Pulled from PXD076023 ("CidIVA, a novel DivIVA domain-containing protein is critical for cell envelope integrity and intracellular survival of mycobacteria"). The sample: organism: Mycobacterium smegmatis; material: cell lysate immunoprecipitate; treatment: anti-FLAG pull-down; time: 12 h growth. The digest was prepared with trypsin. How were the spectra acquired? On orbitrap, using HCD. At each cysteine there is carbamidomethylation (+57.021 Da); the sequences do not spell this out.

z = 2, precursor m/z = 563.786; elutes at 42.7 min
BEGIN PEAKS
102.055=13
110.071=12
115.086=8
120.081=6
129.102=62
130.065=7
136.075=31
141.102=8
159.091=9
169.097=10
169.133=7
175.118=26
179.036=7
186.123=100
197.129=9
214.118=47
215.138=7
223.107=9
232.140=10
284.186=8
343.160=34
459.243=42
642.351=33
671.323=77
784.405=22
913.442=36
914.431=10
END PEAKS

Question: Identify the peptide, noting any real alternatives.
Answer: NVEIPDHFR (0.99)

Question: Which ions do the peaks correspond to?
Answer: 175.118 y1, 459.243 y3, 671.323 y5, 784.405 y6, 913.442 y7, 214.118 b2, 343.160 b3, 186.123 a2, 102.055 E immonium, 110.071 H immonium, 120.081 F immonium

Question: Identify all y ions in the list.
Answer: y1, y3, y5, y6 and y7.

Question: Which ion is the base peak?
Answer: The ion observed at m/z 186.123 is a2. It represents the first 2 residues (NV), charge 1+, minus CO.